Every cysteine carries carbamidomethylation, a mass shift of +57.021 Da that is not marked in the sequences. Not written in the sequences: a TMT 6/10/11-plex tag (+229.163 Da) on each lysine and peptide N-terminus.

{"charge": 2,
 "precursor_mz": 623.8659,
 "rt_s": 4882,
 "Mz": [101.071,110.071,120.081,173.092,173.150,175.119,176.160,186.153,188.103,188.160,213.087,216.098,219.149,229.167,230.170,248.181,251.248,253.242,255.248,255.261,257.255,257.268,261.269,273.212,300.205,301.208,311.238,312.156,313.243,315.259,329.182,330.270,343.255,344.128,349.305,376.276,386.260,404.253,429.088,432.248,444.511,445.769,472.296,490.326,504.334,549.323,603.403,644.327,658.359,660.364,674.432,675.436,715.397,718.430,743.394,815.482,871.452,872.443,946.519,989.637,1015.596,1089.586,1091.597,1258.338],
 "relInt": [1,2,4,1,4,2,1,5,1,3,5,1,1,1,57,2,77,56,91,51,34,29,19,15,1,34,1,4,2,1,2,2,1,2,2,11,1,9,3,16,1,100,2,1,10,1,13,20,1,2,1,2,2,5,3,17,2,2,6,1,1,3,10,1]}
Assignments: 376.28 [y1+], 504.33 [y2+], 603.40 [y3+], 718.43 [y4+], 815.48 [y5+], 946.52 [y6+], 301.21 [b1+], 432.25 [b2+], 644.33 [b4+], 743.39 [b5+], 871.45 [b6+], 273.21 [a1+], 404.25 [a2+], 715.40 [a5+], 312.16 [internal-PDV], 344.13 [internal-MPD], 101.07 [imm Q], 230.17 [whole tag]
Proposed peptide: AMPDVQK, 99%
Formula: C49[13C]8H97N11[15N]2O15S | Monoisotopic mass: 1245.7157 Da | Matched intensity: 30% | Backbone bonds with an ion: 6 of 6 | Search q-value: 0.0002 | Measured neutral mass: 1245.717 Da | Order not shown by the fragments: none

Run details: Species sampled: Cyprinodon variegatus. Sample details: run type: fraction series; material: liver; sex: male; TMT mix: 5 ethinyl estradiol 100 ng/L pools and 5 solvent control (DMSO) pools; time: 7 days exposure. Protein cleavage by trypsin. Which instrument? LTQ Orbitrap Elite.